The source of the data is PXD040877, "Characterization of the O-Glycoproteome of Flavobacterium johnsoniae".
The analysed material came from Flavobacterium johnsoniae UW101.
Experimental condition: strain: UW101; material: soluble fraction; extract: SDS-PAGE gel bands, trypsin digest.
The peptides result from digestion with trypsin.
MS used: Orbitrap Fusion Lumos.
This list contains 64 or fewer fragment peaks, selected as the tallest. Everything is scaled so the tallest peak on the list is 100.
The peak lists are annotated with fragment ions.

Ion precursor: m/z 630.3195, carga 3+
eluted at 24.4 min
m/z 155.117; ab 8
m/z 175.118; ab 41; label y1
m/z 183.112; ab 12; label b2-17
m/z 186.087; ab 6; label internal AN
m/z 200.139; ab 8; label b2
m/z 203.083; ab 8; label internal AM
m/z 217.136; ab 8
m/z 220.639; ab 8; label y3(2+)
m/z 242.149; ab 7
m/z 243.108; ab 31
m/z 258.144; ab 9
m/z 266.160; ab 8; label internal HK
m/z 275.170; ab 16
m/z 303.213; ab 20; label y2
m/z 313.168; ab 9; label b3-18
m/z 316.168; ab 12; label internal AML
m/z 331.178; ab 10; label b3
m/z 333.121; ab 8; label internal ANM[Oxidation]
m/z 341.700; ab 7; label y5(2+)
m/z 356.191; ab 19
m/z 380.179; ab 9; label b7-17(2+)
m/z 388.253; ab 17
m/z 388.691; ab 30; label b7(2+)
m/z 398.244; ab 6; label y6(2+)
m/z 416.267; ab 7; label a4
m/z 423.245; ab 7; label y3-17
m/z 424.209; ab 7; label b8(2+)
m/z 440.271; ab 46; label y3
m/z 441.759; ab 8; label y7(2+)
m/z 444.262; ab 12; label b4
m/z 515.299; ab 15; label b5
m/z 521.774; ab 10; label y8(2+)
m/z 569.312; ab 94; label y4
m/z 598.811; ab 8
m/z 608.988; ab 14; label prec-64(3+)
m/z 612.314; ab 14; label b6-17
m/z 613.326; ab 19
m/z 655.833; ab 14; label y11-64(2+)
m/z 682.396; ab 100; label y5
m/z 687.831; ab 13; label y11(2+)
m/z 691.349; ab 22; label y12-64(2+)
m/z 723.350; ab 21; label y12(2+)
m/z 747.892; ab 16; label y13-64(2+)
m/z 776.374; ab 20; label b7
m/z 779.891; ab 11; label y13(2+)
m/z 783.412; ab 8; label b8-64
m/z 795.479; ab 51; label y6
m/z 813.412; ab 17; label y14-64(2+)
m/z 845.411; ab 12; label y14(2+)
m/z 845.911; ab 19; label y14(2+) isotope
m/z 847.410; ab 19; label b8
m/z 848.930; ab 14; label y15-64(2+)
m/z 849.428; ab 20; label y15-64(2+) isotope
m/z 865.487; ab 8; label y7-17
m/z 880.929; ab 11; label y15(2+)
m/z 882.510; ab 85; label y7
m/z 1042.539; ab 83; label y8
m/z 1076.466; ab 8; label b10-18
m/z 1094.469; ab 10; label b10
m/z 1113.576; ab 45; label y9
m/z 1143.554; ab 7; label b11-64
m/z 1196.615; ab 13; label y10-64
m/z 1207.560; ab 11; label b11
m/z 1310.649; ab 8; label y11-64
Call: KAMLANM[Oxidation]AC[Carbamidomethyl]SLIEHKR (confidence 99%)
Mods: oxidation on M7 and carbamidomethylation on C9
Calculated mass: 1887.9481 Da
Mass error: -6.1 ppm
Intensity explained: 89%
Cleavages seen: 14 of 15
Protein: Large ribosomal subunit protein bL17 (rplQ, A5FN14)
Position in protein: 18-33
Species: Flavobacterium johnsoniae
Observed mass: 1887.937 Da